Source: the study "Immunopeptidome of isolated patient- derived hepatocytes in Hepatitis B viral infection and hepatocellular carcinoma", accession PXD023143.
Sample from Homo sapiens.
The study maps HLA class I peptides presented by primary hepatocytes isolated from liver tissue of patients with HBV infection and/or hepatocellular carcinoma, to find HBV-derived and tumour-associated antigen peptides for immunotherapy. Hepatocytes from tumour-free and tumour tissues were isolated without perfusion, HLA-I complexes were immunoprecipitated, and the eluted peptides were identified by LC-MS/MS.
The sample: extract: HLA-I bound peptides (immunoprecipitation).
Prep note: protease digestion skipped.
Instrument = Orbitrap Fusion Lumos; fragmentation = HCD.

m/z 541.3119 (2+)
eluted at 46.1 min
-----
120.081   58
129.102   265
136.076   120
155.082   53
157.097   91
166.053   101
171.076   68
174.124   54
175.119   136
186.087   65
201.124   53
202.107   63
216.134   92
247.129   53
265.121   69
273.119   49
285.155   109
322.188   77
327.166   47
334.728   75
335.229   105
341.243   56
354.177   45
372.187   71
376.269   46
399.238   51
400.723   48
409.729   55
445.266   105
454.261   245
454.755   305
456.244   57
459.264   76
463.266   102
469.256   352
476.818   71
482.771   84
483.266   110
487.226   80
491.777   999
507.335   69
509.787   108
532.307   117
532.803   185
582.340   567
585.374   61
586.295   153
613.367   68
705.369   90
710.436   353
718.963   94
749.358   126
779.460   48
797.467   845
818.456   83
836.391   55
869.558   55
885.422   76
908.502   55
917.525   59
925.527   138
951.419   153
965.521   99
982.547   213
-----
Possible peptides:
1. VGQSKIFFR - near certain
Mods: none
Molecular formula: C51H80N14O12
Monoisotopic mass: 1080.6080 Da
Precursor error: +1.1 ppm
Matched intensity: 67%
Bonds covered: 8 of 8
Protein's organism: Homo sapiens
Residues the ladder does not order: none
Ion assignments: 491.777 = y8^2, 797.467 = y6, 582.340 = y4, 710.436 = y5, 469.256 = y3, 454.755 = y7-NH3^2, 129.102 = a2, 982.547 = y8, 532.803 = parent-NH3^2, 925.527 = y7, 175.119 = y1, 532.307 = parent-H2O^2, 483.266 = y8-NH3^2, 285.155 = b3, 463.266 = y7^2, 965.521 = y8-NH3, 216.134 = int SK, 157.097 = b2, 482.771 = y8-H2O^2, 322.188 = y2, 372.187 = b4, 613.367 = b6, 186.087 = int GQ, 585.374 = a6, 120.081 = imm. F, 908.502 = y7-NH3, 399.238 = y6^2, 273.119 = int GQS, 779.460 = y6-H2O, 354.177 = b4-H2O